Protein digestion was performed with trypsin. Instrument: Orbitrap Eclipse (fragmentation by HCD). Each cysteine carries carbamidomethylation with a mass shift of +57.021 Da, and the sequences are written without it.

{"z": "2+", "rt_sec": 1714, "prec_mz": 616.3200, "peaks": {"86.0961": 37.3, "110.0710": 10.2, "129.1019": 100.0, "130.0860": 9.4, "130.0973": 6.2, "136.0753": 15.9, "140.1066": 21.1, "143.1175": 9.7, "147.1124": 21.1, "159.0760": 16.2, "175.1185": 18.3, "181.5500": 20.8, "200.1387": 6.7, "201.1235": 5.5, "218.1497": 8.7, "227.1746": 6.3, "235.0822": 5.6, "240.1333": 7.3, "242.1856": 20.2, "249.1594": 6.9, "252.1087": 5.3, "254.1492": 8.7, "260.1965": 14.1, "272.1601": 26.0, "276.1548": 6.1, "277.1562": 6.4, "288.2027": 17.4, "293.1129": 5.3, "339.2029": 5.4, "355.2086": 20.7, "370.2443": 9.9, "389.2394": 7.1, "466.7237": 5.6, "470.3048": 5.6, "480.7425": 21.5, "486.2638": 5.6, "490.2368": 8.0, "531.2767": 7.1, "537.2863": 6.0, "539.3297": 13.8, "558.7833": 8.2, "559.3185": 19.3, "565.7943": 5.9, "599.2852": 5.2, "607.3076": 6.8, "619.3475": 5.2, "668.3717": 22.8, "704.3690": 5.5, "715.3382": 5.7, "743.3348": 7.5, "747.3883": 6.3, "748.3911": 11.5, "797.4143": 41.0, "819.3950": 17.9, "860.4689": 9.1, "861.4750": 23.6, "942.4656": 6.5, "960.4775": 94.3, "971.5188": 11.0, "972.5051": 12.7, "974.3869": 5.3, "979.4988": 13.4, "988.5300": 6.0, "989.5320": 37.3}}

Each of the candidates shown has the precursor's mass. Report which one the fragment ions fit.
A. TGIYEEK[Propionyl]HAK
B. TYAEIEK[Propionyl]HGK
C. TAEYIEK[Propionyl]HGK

TGIYEEK[Propionyl]HAK (A).

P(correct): 0.90
Peaks accounted for:
- y1, 147.1124
- y2, 218.1497
- y3, 355.2086
- y4, 539.3297
- y5, 668.3717
- y6, 797.4143
- y7, 960.4775
- y7^2, 480.7425
- y8^2, 537.2863
- y9^2, 565.7943
- b2, 159.0760
- b3, 272.1601
- y1-18, 129.1019
- y1-17, 130.0860
- y2-18, 200.1387
- y2-17, 201.1235
- y7-18, 942.4656
- b3-18, 254.1492
- prec-18^2, 607.3076
- internal IY-28, 249.1594
- internal IY, 277.1562
- internal YE, 293.1129
- imm. L/I, 86.0961
- imm. H, 110.0710
- imm. Y, 136.0753